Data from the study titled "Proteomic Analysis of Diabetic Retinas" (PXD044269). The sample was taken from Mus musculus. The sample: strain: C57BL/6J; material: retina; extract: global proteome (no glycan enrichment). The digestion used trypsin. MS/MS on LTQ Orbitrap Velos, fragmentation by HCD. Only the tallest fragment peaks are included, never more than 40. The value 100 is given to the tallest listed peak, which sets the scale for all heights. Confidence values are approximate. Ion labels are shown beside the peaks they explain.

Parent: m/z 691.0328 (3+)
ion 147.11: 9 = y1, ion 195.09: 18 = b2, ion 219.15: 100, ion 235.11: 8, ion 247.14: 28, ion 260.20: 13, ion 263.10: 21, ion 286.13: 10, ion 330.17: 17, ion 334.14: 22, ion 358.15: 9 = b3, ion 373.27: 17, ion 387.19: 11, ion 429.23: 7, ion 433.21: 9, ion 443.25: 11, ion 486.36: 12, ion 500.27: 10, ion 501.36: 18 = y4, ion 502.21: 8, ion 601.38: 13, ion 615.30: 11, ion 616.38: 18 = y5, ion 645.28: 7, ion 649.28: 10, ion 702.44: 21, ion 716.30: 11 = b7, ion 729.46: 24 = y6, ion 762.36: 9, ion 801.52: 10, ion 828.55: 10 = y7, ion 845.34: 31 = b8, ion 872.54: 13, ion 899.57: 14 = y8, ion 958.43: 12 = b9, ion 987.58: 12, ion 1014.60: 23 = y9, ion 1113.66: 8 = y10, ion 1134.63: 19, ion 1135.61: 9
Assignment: GHYTEGAELVDAVLDVVRK
ID confidence: 0.99
Modified residues: none | Elemental formula: C91H147N25O30 | Monoisotopic mass: 2070.0746 Da | Error: +1.0 ppm | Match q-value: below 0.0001 | Protein: Tubulin beta-4A chain (Tubb4a, Q9D6F9) | Observed mass: 2070.077 Da | Order taken from the database: G1-H2, T4-A7, V16-R18